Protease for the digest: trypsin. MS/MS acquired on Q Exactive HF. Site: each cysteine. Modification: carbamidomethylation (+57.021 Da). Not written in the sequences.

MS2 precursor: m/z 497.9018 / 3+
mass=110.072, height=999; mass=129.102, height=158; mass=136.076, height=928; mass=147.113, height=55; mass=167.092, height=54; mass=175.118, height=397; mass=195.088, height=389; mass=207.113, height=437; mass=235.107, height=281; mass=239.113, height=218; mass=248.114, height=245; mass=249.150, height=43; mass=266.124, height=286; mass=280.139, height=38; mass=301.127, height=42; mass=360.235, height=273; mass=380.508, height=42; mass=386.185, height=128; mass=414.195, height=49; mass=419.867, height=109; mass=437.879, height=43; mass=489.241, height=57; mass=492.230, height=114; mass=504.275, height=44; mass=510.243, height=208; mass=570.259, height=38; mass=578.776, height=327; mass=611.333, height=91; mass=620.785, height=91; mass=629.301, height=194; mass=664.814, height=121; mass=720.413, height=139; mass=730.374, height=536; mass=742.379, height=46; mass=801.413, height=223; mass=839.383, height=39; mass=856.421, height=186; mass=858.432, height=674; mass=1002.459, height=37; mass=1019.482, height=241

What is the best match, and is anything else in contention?
YATHYNMNHGKR, 99%

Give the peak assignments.
110.072 = imm H | 136.076 = imm Y | 207.113 = a2 | 175.118 = y1 | 578.776 = y9^2 | 235.107 = b2 | 360.235 = y3 | 1019.482 = y8 | 239.113 = int(TH) | 510.243 = y8^2 | 629.301 = y10^2 | 856.421 = y7 | 386.185 = y9^3 | 664.814 = y11^2 | 492.230 = precursor-17^3 | 419.867 = y10^3 | 620.785 = y10-17^2 | 611.333 = y5 | 742.379 = y6 | 249.150 = y4^2 | 301.127 = int(HY) | 839.383 = y7-17 | 570.259 = y9-17^2 | 1002.459 = y8-17
Probably co-isolated: HGAPEETVR (2+), giving 195.088 = b2 | 266.124 = b3 | 504.275 = y4 | 730.374 = y6 | 801.413 = y7 | 858.432 = y8